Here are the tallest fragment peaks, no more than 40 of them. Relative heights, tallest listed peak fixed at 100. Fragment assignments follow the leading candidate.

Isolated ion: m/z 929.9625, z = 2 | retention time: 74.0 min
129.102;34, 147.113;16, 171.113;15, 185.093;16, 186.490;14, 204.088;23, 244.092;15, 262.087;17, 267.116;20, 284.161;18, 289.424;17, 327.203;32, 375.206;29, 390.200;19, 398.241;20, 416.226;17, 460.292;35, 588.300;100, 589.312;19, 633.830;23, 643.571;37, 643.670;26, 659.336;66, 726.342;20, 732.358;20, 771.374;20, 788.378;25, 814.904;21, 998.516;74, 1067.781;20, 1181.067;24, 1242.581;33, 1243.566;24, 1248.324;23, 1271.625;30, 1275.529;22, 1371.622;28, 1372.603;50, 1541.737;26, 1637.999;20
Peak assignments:
ion	m/z
y3	390.200
y5	588.300
y6	659.336
y7	788.378
y9	998.516
y11	1242.581
y12	1371.622
y14	1541.737
y14++	771.374
b2	171.113
b4	375.206
b7	732.358
b12	1271.625
y2-H2O	244.092
internal-PTK	327.203
internal-APTK	398.241
First choice: LGFGLEDEPLEAPTKEN
Probability: 99%
PTMs: none
Chemical formula: C82H127N19O30
Theoretical neutral mass: 1857.8996 Da
Matched intensity: 50%
Bond coverage: 11 of 16
From protein: Erlin-2 (Erlin2, Q8BFZ9)
Protein positions: 324-340
Measured neutral mass: 1857.910 Da

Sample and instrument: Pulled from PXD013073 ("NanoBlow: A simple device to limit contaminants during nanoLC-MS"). The sample is from Mus musculus. Sample details: material: brain tryptic digest; dose: 100 ng peptide injected. The proteins had been digested by trypsin. Instrument used: Q Exactive. Fragmentation used: HCD.